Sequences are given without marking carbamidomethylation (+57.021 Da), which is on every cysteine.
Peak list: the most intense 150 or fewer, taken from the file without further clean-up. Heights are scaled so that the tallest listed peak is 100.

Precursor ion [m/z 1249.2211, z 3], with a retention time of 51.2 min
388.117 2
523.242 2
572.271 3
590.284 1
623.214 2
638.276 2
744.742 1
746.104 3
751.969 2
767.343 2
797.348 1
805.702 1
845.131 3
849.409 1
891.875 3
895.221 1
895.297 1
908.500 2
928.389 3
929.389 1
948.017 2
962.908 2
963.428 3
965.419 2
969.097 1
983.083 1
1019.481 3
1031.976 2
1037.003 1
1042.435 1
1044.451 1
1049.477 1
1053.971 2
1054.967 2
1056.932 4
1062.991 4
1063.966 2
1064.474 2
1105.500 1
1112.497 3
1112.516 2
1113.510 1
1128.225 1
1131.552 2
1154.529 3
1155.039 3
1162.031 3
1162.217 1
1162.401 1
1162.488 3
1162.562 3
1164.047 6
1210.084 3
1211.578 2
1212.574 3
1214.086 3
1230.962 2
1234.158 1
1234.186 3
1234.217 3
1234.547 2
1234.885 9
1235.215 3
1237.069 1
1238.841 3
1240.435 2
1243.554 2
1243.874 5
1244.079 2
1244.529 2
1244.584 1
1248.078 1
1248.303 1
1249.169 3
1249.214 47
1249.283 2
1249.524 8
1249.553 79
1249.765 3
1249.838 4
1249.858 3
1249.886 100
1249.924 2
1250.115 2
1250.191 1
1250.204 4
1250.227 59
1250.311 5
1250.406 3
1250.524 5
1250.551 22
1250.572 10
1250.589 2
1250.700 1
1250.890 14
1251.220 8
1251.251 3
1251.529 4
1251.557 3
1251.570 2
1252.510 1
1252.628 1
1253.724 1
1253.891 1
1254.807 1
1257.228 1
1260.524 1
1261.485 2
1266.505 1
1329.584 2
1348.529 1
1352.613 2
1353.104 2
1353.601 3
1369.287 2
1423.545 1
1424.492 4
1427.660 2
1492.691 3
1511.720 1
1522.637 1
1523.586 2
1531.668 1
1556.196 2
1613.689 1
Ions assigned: 928.389 (y7), 1042.435 (y8 +N), 1260.524 (y9 +W(diox)), 1423.545 (y10 +Y), 1522.637 (y11 +V), 891.875 (b16++), 962.908 (b18++ +AA), 1112.497 (b21++ +SIV), 1162.031 (b22++ +V), 1243.554 (b23++ +Y), 1352.613 (b24++ +W(diox)), 1053.971 (b20-H2O++), 1249.214 (p+++), 929.389 (y7 isotope), 1249.553 (p+++ isotope), 1353.104 (b24++ isotope), 1353.601 (b24++ 2nd isotope)
Candidate sequences:
  MYFLTAHHCGM(ox)GTASTAASIVVYW(diox)NYQNSTCR | doubtful
  M(ox)YFLTAHHCGMGTASTAASIVVYW(diox)NYQNSTCR | doubtful
Positional isomers that this scan does not fully resolve.

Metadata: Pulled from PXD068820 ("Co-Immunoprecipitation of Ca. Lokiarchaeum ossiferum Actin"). This one is from Candidatus Lokiarchaeum ossiferum. Digested with trypsin. The mass spectrometer was timsTOF HT.